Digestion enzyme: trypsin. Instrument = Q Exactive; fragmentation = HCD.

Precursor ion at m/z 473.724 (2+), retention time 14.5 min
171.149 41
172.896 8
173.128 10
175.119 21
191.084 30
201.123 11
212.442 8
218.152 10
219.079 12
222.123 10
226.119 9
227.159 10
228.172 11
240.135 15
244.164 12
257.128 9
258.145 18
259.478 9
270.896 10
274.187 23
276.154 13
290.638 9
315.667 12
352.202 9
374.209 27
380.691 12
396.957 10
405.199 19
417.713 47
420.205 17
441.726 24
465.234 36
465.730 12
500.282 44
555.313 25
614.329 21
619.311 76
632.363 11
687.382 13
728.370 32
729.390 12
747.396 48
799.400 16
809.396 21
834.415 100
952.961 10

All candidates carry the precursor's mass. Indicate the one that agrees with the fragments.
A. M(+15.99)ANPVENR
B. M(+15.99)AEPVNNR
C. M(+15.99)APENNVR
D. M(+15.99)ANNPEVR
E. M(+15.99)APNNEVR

Choice D (M(+15.99)ANNPEVR). The number of matched b and y ions is 5 for A, 4 for B, 5 for C, 7 for D and 5 for E.

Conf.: almost certain, 99%
Fragment assignments: y1+ (175.119) | a2+ (191.084) | b2+ (219.079) | y2+ (274.187) | precursor-CH4SO++ (441.726) | y4+ (500.282) | y5+ (614.329) | y6+ (728.370) | y7+ (799.400)